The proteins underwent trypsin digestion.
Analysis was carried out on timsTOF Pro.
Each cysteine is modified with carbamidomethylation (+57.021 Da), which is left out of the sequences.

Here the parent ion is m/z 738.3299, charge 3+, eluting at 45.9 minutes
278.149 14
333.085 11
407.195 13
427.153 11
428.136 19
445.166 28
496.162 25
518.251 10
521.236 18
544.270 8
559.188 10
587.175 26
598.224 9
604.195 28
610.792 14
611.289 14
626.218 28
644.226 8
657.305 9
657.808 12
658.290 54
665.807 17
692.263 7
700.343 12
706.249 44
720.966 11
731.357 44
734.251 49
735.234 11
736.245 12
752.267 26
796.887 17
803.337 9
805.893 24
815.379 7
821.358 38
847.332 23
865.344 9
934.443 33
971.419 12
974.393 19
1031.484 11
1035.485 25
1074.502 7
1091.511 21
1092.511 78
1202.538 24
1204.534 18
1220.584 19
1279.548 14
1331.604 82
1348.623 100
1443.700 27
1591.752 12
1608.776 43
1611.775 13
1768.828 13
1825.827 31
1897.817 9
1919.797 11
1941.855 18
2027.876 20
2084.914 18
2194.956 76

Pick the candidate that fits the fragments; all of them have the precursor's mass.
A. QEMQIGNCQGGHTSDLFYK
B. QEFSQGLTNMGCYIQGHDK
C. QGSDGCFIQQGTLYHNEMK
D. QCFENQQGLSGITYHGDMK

Select C (QGSDGCFIQQGTLYHNEMK).

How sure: 0.99
Ion assignments: [(278.149, "y(2)"), (333.085, "internal DGC"), (407.195, "y(3)"), (427.153, "b(5)-H2O"), (428.136, "b(5)-NH3"), (445.166, "b(5)"), (518.251, "y(8)++"), (521.236, "y(4)"), (610.792, "y(10)++"), (611.289, "y(10)++ iso1"), (658.290, "y(5)"), (665.807, "y(11)-H2O++"), (731.357, "y(12)++"), (734.251, "b(7)-H2O"), (735.234, "b(7)-NH3"), (752.267, "b(7)"), (803.337, "y(6)-H2O"), (821.358, "y(6)"), (847.332, "b(8)-H2O"), (865.344, "b(8)"), (934.443, "y(7)"), (1035.485, "y(8)"), (1074.502, "y(9)-H2O"), (1092.511, "y(9)"), (1220.584, "y(10)"), (1279.548, "b(12)"), (1331.604, "y(11)-NH3"), (1348.623, "y(11)"), (1443.700, "y(12)-H2O"), (1591.752, "y(13)-NH3"), (1608.776, "y(13)"), (1768.828, "y(14)"), (1825.827, "y(15)"), (2027.876, "y(17)"), (2084.914, "y(18)")]